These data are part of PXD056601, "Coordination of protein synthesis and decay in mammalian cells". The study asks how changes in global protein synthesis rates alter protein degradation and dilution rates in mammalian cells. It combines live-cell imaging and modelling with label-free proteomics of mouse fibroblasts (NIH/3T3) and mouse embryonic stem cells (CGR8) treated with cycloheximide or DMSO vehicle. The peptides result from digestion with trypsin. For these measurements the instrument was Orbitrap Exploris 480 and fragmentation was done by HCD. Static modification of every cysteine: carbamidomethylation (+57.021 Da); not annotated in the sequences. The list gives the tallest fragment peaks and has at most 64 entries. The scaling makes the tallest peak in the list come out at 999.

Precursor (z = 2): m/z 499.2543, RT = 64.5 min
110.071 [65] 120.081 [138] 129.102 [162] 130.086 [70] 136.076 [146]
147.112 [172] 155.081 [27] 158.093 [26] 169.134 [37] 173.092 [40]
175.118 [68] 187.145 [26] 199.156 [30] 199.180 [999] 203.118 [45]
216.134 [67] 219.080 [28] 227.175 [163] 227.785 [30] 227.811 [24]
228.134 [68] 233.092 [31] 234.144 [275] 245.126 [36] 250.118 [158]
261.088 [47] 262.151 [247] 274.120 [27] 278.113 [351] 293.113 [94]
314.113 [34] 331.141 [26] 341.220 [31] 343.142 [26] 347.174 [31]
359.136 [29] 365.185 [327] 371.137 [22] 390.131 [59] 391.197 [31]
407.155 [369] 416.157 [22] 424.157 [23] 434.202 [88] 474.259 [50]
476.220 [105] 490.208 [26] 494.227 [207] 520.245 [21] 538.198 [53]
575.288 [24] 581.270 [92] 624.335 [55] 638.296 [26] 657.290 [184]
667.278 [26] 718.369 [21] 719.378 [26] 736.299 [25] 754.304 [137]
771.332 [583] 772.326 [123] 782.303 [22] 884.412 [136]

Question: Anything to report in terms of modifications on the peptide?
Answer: No, there is none to report.

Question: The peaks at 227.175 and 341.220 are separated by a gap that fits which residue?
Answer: The residue matching the gap of 114.045 is asparagine (N), residue mass 114.043.

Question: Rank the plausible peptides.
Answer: {"LINYEMSK": "99%"}

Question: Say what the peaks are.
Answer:
| m/z | ion |
|---|---|
| 147.112 | y1+ |
| 234.144 | y2+ |
| 365.185 | y3+ |
| 494.227 | y4+ |
| 657.290 | y5+ |
| 771.332 | y6+ |
| 884.412 | y7+ |
| 227.175 | b2+ |
| 341.220 | b3+ |
| 129.102 | y1-H2O+ |
| 130.086 | y1-NH3+ |
| 216.134 | y2-H2O+ |
| 347.174 | y3-H2O+ |
| 476.220 | y4-H2O+ |
| 754.304 | y6-NH3+ |
| 434.202 | y7-NH3++ |
| 199.180 | a2+ |
| 219.080 | int MS |
| 228.134 | int IN |
| 250.118 | int NY-CO |
| 261.088 | int EM |
| 278.113 | int NY |
| 293.113 | int YE |
| 391.197 | int INY |
| 407.155 | int NYE |
| 538.198 | int NYEM |
| 136.076 | Imm-Y |

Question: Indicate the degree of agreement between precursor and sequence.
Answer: -1.0 ppm, based on a calculated m/z of 499.2548.

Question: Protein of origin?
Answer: Mitochondrial pyruvate carrier 1 (Mpc1, P63030), residues 98 to 105.

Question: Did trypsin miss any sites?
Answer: Zero missed sites.